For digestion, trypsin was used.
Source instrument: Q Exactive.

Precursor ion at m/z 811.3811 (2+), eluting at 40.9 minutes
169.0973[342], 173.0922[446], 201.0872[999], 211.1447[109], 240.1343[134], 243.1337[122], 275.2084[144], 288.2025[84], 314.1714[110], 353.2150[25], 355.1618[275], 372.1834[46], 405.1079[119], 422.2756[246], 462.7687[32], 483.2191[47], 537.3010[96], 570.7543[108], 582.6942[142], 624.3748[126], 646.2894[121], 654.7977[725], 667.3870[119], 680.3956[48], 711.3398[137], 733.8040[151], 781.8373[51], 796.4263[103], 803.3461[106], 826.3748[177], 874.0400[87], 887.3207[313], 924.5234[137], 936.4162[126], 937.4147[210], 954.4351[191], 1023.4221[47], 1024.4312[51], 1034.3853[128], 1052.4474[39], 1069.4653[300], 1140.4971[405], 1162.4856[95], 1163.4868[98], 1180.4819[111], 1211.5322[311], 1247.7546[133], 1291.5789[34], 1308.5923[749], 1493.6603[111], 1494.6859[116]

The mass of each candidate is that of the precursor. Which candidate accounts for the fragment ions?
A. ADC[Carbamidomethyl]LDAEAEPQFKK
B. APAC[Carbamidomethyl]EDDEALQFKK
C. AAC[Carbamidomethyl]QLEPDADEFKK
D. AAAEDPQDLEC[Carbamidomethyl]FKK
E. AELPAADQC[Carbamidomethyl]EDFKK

Candidate E, AELPAADQC[Carbamidomethyl]EDFKK. Matched b and y ions stand at 2 for A, 4 for B, 2 for C, 3 for D and 14 for E.

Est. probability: 99%
What each peak is:
ion	m/z
y2	275.2084
y3	422.2756
y4	537.3010
y6	826.3748
y7	954.4351
y8	1069.4653
y9	1140.4971
y9 2+	570.7543
y10	1211.5322
y11	1308.5923
y11 2+	654.7977
y12 2+	711.3398
b2	201.0872
b3	314.1714
y7-H2O	936.4162
y7-NH3	937.4147
y8-NH3	1052.4474
y11-NH3 2+	646.2894
a2	173.0922
int(PA)	169.0973
int(LP)	211.1447
int(PAA)	240.1343
int(EL)	243.1337
int(PAAD)	355.1618
int(C[Carbamidomethyl]ED)	405.1079
int(PAADQ)	483.2191